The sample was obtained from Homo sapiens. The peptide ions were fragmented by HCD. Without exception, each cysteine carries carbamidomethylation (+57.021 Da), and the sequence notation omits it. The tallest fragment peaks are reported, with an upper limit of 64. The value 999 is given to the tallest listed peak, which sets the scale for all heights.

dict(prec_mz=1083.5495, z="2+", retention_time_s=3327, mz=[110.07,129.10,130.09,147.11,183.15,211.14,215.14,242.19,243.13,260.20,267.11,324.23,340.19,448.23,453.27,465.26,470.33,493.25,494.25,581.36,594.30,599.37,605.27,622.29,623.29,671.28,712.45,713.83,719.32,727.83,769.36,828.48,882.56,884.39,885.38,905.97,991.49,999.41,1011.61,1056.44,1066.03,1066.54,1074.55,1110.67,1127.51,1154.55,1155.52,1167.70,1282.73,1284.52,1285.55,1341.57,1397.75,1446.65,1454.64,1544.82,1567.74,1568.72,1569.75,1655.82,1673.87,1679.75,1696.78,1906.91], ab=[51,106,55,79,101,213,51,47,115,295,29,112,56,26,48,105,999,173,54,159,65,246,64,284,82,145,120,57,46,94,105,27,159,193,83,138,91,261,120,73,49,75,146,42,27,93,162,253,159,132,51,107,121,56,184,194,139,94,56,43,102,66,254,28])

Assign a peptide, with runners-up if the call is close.
1. ALGNHEFDN[+0.9840]GVEGLIEPLLK, 90%

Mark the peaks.
110.07: immonium H, 129.10: y1-H2O, 130.09: y1-NH3, 147.11: y1, 183.15: internal PL-CO, 211.14: internal PL, 215.14: internal IE-CO, 242.19: y2-H2O, 243.13: internal IE, 260.20: y2, 267.11: internal HE, 324.23: internal PLL, 340.19: internal IEP, 453.27: internal LIEP, 465.26: a5, 470.33: y4, 493.25: b5, 581.36: y5-H2O, 594.30: a6, 599.37: y5, 605.27: b6-NH3, 622.29: b6, 671.28: b13(2+), 712.45: y6, 719.32: b14-NH3(2+), 727.83: b14(2+), 769.36: b7, 882.56: y8, 884.39: b8, 905.97: y16(2+), 991.49: y18(2+), 999.41: b9, 1011.61: y9, 1056.44: b10, 1074.55: precursor-H2O(2+), 1110.67: y10, 1127.51: a11, 1155.52: b11, 1167.70: y11, 1282.73: y12, 1341.57: b13, 1397.75: y13, 1454.64: b14, 1544.82: y14, 1567.74: b15, 1673.87: y15, 1679.75: b16-NH3, 1696.78: b16, 1906.91: b18

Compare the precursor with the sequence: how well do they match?
Theory gives m/z 1083.5575; the error is then -7.4 ppm.